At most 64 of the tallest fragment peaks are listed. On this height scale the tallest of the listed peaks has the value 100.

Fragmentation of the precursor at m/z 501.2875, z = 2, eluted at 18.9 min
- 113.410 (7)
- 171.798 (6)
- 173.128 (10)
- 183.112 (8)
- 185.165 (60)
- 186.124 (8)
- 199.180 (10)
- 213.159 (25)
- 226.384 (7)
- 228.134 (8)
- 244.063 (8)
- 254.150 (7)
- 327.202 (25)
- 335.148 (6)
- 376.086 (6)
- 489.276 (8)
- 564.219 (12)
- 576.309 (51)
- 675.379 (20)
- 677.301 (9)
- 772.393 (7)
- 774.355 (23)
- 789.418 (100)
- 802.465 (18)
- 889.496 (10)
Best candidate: VINVSSIGGR
Assignment confidence: 0.90
Formula: C42H76N14O14; Monoisotopic mass: 1000.5665 Da; Source protein: Dehydrogenase/reductase SDR family member 9 (Dhrs9, Q58NB6); Position in protein: 159-168; Species: Mus musculus; Neutral mass: 1000.560 Da; Order not fixed by the main ion series: V1-I2, S6-R10
Assigned peaks: 185.165 -> a2+ | 213.159 -> b2+ | 228.134 -> internal IN | 327.202 -> b3+ | 489.276 -> y5+ | 576.309 -> y6+ | 675.379 -> y7+ | 772.393 -> y8-NH3+ | 789.418 -> y8+

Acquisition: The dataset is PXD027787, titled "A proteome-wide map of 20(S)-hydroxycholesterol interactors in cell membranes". Species sampled: Mus musculus. Sample conditions: strain: NIH3T3; material: cell lysate; extract: biotinylated 20(S)-hydroxycholesterol probe pulldown. Enzyme used for proteolysis: trypsin. Method used for fragmentation: HCD.